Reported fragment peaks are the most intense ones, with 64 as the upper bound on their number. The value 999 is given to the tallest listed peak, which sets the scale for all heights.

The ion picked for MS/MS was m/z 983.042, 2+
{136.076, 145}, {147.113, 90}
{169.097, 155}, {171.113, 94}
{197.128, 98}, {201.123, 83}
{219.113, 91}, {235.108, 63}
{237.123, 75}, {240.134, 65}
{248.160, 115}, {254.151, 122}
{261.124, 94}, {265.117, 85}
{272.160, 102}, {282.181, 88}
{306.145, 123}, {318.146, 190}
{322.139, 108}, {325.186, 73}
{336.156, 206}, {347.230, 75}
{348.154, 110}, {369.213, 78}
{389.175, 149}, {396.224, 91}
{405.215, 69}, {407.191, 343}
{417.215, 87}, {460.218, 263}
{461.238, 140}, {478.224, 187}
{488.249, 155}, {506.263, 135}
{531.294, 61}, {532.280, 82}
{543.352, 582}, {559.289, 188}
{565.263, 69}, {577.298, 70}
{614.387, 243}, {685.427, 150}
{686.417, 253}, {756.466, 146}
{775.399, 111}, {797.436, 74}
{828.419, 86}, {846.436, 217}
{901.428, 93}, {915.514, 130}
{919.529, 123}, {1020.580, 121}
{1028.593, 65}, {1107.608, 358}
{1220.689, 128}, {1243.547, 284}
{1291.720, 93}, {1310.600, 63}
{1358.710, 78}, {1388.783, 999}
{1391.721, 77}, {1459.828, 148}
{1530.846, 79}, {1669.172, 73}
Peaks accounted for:
mz,ion
147.113,y1
248.160,y2
347.230,y3
543.352,y5
614.387,y6
685.427,y7
756.466,y8
919.529,y9
1020.580,y10
1107.608,y11
1220.689,y12
1291.720,y13
1388.783,y14
1459.828,y15
1530.846,y16
171.113,b2
272.160,b3
506.263,b5
577.298,b6
254.151,b3-H2O
417.215,b4-H2O
488.249,b5-H2O
559.289,b6-H2O
169.097,internal AP
197.128,internal PV
201.123,internal IS
235.108,internal YA
237.123,internal TY-CO
240.134,internal AAP
265.117,internal TY
282.181,internal PAI
306.145,internal YAA
318.146,internal ATY-H2O
336.156,internal ATY
369.213,internal PAIS
407.191,internal ATYA
136.076,imm(Y)
Candidate: VATYAAPAISTYAAAPVVTK (prob. 99%)
Modifications: none | Matched intensity: 66% | Cleavages seen: 17 of 19 | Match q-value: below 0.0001 | Protein: Cuticular protein 76Bd, isoform C (Cpr76Bd, M9PFX4) | Location: 472-491 | Taxon: Drosophila melanogaster | Stretches of unproven order: V1-A2, P16-V17

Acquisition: The sample is from Drosophila melanogaster. Conditions of this sample: material: flight muscle. Protein digestion was performed with trypsin. The fragmentation method was HCD, and the measurements were made on Q Exactive HF.